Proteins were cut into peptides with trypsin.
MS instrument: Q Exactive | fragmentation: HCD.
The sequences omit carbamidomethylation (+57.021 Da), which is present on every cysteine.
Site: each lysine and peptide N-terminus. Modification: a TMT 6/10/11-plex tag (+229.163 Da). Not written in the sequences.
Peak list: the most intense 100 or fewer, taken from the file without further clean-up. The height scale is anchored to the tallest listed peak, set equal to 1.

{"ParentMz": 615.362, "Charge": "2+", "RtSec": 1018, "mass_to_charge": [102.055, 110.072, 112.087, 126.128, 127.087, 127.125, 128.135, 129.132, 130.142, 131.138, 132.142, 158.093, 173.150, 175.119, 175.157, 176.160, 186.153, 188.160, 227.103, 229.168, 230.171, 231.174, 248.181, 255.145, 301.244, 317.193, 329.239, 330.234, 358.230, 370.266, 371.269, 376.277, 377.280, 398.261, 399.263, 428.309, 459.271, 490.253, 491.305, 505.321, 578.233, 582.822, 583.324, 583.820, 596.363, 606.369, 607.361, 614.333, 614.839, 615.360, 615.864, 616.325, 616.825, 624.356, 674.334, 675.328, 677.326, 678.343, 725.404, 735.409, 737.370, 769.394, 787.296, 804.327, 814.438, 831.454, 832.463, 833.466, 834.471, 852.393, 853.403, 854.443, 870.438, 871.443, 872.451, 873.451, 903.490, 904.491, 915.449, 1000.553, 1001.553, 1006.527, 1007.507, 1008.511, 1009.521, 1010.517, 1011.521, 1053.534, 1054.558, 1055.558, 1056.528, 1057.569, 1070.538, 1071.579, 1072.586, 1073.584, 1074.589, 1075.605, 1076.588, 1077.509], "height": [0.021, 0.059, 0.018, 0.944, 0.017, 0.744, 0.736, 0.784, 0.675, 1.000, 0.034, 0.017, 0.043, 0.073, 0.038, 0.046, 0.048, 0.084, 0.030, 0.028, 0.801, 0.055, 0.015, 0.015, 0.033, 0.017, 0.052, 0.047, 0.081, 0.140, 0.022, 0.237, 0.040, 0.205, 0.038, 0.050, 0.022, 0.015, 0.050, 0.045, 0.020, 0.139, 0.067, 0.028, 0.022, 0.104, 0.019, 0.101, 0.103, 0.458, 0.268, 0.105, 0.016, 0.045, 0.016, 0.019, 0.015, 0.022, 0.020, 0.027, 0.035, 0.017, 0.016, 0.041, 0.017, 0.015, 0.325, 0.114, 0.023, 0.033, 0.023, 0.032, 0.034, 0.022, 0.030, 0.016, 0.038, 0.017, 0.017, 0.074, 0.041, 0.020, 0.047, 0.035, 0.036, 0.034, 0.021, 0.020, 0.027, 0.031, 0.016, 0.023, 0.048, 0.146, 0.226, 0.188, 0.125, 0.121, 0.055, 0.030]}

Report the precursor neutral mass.
1228.709 Da, where the mass equals 2 times (m/z − 1.00728).

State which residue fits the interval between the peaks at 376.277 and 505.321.
The match is glutamate (E): gap 129.044, residue mass 129.043.

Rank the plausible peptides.
PAPETEK
How sure: 0.99
Other contenders: n/a

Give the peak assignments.
m/z 102.055: imm E
m/z 126.128: tag reporter
m/z 127.125: tag reporter
m/z 128.135: tag reporter
m/z 129.132: tag reporter
m/z 130.142: tag reporter
m/z 131.138: tag reporter
m/z 132.142: tag reporter iso1
m/z 230.171: whole tag
m/z 231.174: whole tag iso1
m/z 370.266: a2
m/z 371.269: a2 iso1
m/z 376.277: y1
m/z 377.280: y1 iso1
m/z 398.261: b2
m/z 399.263: b2 iso1
m/z 505.321: y2
m/z 596.363: a4
m/z 606.369: y3
m/z 615.360: parent^2
m/z 615.864: parent^2 iso1
m/z 624.356: b4
m/z 725.404: b5
m/z 735.409: y4
m/z 832.463: y5
m/z 833.466: y5 iso1
m/z 834.471: y5 iso2
m/z 854.443: b6